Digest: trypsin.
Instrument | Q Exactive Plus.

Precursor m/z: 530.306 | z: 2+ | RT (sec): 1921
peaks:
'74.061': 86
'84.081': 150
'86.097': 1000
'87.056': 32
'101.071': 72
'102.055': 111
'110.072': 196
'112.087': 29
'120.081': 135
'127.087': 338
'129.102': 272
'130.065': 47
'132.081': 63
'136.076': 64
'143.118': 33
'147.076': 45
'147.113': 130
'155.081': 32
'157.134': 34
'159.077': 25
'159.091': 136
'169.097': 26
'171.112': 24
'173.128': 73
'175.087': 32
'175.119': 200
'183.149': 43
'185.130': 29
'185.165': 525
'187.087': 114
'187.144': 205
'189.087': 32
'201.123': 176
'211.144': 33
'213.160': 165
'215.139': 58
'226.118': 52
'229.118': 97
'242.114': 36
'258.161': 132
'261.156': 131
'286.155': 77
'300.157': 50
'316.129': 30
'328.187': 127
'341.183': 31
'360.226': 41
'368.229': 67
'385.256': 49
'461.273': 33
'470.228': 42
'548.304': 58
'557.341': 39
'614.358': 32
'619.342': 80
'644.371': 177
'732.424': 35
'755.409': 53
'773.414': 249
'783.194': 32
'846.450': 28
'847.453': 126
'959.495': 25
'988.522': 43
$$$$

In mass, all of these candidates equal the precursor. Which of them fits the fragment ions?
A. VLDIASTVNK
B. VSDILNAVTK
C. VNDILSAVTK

A - VLDIASTVNK. The counts of b and y ions that match are 10 for A, 1 for B and 1 for C.

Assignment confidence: 99%
Interpreted peaks: {"147.113": "y1", "261.156": "y2", "360.226": "y3", "461.273": "y4", "548.304": "y5", "619.342": "y6", "732.424": "y7", "847.453": "y8", "213.160": "b2", "328.187": "b3", "129.102": "y1-H2O", "185.165": "a2", "300.157": "DIA internal", "74.061": "imm T", "84.081": "imm K-NH3", "86.097": "imm L/I", "87.056": "imm N"}
Likely also present: VWESATPLR, charge 2, m/z 529.79; its peaks: y1 175.119, b2 286.155, y3 385.256, y5 557.341, y6 644.371, y7 773.414, y8 959.495